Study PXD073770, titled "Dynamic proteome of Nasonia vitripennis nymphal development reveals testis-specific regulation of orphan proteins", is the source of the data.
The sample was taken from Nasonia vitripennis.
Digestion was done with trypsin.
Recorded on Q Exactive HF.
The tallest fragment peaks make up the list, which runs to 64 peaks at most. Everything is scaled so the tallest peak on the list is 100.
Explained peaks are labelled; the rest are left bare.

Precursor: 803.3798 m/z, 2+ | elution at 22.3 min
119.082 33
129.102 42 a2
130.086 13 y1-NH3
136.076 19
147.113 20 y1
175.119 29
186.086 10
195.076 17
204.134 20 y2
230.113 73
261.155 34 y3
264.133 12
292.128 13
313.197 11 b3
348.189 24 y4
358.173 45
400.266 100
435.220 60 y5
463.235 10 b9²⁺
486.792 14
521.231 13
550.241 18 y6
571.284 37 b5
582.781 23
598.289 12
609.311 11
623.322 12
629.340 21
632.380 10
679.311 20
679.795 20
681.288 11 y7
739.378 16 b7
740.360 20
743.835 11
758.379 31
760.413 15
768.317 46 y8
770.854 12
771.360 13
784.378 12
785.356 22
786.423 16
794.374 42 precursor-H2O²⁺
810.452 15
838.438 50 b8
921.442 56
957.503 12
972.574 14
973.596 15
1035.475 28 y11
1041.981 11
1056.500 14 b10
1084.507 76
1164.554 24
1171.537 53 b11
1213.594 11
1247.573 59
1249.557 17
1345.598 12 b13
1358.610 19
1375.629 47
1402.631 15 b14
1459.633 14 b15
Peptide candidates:
1. VGREEPAVSMDSSGGK	99%
Modified residues: none
Elemental formula: C64H108N20O26S
Monoisotopic mass: 1604.7464 Da
Precursor mass error: -0.9 ppm
Backbone bonds with an ion: 11 of 15
Measured neutral mass: 1604.745 Da
Residues whose order the peaks leave open: V1-R3, P6-A7
Likely interfering peptide: TQQYYYENDPKR (2+, m/z 802.87): y1 175.119, b2 230.113, b3 358.173, y3 400.266, b4 521.231, y6 758.379, y7 921.442, y8 1084.507, y9 1247.573, y10 1375.629